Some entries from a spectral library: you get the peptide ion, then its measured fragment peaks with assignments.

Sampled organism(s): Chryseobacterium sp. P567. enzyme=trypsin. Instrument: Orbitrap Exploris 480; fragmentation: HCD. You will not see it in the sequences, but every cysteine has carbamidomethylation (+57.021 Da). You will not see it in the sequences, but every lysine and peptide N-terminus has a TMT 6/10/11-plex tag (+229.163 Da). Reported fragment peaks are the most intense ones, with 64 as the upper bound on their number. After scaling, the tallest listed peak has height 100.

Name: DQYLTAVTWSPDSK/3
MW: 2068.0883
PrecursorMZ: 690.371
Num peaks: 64
110.07 30
120.08 33
136.08 30 Imm-Y
159.09 68 Imm-W
175.12 12
185.09 11 SP internal
201.12 9 VT internal
202.08 67
213.09 15 PD internal
215.07 14
230.17 76 tag ion
247.13 26
248.18 16
254.15 9
288.13 9 TW internal
338.20 29 y4²⁺
343.26 13
354.17 15
372.14 16
376.28 84 y1
416.72 31
425.73 11
452.24 18
463.31 57 y2
473.26 10 b2
477.32 12
504.34 10
505.32 18
543.33 76
559.30 11
559.81 32
560.31 51
577.27 12
578.33 26 y3
580.37 11
602.35 12
602.85 36
616.35 10
616.85 29
618.40 12
636.32 33 b3
645.34 13
662.41 28
672.42 11
673.42 13
675.39 100 y4
729.44 11
749.40 29 b4
762.42 46 y5
777.48 11
832.44 22 b5-H2O
850.45 36 b5
858.48 11
895.47 8
903.47 13 b6-H2O
921.49 49 b6
948.50 12 y6
986.54 15
1020.56 23 b7
1049.55 14 y7
1066.58 11
1077.58 9
1103.59 26 b8-H2O
1121.60 15 b8
ID confidence: 99%

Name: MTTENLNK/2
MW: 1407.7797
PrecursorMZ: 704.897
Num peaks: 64
110.07 4
139.19 3
173.15 4
175.16 3
186.15 3
188.16 5
201.10 19
202.08 31
229.17 3
230.17 100 tag ion
276.17 4
313.24 3
330.27 3
333.22 17 a1
344.12 3
361.21 28 b1
376.28 28 y1
401.15 3
418.23 4
434.26 4 a2
462.26 15 b2
473.29 4 y2-NH3
490.32 22 y2
535.31 4 a3
563.31 10 b3
603.40 11 y3
634.31 6
664.36 5 a4
672.86 3
672.89 3
673.88 3
682.39 5
682.88 16
692.35 25 b4
695.89 18 p-H2O²⁺
696.39 28 p-NH3²⁺
700.42 4 y4-NH3
717.45 20 y4
778.40 3 a5
806.39 26 b5
820.39 3
846.49 12 y5
891.48 7 a6
907.43 4
919.47 17 b6
947.53 16 y6
1008.48 3
1031.56 3 y7-NH3
1033.52 12 b7
1034.50 11
1048.58 29 y7
1051.53 14
1065.50 5
1179.63 17
1180.50 5
1207.63 4
1209.64 3
1233.64 6
1234.64 12
1236.65 11
1250.66 23
1251.66 49
1252.66 52
1253.67 53
ID confidence: 99%